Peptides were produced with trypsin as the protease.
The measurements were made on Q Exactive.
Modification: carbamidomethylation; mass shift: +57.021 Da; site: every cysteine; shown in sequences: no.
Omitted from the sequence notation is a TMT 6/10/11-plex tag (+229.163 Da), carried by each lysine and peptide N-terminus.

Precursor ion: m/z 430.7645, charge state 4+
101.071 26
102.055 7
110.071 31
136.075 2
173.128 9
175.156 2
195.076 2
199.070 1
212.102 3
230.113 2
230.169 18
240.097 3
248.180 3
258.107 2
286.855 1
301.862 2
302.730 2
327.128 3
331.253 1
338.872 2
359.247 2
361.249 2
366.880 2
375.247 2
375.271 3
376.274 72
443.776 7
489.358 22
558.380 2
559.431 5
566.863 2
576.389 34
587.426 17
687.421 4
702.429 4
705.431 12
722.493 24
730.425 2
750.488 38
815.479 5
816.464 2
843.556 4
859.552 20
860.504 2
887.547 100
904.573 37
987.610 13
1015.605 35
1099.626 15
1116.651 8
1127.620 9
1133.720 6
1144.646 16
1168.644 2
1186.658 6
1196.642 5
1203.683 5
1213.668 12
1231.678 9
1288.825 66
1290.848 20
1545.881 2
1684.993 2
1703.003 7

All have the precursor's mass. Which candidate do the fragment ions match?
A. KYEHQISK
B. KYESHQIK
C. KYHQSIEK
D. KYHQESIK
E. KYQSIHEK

D. Count of matched b and y ions: 5 for A, 5 for B, 6 for C, 10 for D and 3 for E.

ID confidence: near certain, 99%
Identified fragments: 101.071 -> immonium Q | 102.055 -> immonium E | 110.071 -> immonium H | 136.075 -> immonium Y | 230.113 -> internal-QE-CO | 230.169 -> whole tag | 240.097 -> internal-QE-H2O | 258.107 -> internal-QE | 359.247 -> y1-NH3 | 376.274 -> y1 | 489.358 -> y2 | 558.380 -> y3-H2O | 559.431 -> a1 | 576.389 -> y3 | 587.426 -> b1 | 687.421 -> y4-H2O | 705.431 -> y4 | 722.493 -> a2 | 750.488 -> b2 | 815.479 -> y5-H2O | 816.464 -> y5-NH3 | 859.552 -> a3 | 887.547 -> b3 | 987.610 -> a4 | 1015.605 -> b4 | 1116.651 -> a5 | 1127.620 -> b5-NH3 | 1144.646 -> b5 | 1203.683 -> a6 | 1213.668 -> b6-H2O | 1231.678 -> b6